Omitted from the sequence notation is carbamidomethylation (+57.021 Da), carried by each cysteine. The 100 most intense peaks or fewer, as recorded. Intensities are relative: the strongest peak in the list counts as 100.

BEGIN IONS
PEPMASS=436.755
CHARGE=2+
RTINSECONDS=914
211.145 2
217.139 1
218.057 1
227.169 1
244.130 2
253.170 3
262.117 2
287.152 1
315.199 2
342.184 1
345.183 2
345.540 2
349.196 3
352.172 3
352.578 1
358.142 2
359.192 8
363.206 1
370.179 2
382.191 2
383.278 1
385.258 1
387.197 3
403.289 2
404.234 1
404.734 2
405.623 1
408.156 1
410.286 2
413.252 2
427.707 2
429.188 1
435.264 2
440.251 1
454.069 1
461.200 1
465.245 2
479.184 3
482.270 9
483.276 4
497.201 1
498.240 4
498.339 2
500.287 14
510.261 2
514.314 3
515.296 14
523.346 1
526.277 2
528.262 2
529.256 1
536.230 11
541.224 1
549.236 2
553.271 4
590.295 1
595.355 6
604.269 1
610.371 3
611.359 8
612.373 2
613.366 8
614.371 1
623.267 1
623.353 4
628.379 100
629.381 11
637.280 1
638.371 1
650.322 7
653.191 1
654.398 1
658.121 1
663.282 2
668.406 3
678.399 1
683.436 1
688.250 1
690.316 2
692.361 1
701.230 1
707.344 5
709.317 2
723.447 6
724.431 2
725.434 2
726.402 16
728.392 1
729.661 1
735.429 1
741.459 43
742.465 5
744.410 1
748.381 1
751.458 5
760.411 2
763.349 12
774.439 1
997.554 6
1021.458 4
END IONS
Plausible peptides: {"MIIRPDK": "99%"}
Mods: none; Calculated mass: 871.4950 Da; Bonds covered: 6 of 6; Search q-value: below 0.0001; Observed mass: 871.495 Da; Order not shown by the fragments: none
Matched peaks:
* 217.14 = a2+
* 244.13 = y2-H2O+
* 359.19 = y3+
* 383.28 = int IIR
* 482.27 = int IRPD
* 483.28 = int IRPD M+1
* 514.31 = b4+
* 515.30 = y4+
* 610.37 = y5-H2O+
* 611.36 = b5+
* 628.38 = y5+
* 629.38 = y5+ M+1
* 723.45 = y6-H2O+
* 724.43 = y6-NH3+
* 725.43 = y6-NH3+ M+1
* 726.40 = b6+
* 741.46 = y6+
* 742.47 = y6+ M+1

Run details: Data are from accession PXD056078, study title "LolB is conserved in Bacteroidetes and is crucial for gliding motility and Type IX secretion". The material is from Flavobacterium johnsoniae. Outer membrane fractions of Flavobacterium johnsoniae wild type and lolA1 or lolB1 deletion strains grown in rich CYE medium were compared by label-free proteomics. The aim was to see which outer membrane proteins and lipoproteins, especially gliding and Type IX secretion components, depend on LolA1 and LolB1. Digestion protease: trypsin. Tandem mass spectra were obtained on timsTOF Pro.